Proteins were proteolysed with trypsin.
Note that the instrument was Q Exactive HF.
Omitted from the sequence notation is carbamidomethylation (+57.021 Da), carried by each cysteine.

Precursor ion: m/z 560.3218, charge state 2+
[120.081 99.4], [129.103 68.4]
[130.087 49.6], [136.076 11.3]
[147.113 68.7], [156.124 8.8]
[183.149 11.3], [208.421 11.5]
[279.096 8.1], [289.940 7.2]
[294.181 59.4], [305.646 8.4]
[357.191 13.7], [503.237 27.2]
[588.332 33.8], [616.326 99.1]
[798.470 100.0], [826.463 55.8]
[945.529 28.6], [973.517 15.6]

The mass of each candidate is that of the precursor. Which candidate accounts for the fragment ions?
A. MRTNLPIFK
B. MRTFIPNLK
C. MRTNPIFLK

MRTNLPIFK (A).

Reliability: 99%
Fragment matches: 147.113 = y1; 294.181 = y2; 503.237 = b4; 616.326 = b5; 357.191 = b6(2+); 826.463 = b7; 973.517 = b8; 129.103 = y1-18; 130.087 = y1-17; 588.332 = a5; 798.470 = a7; 945.529 = a8; 120.081 = imm(F)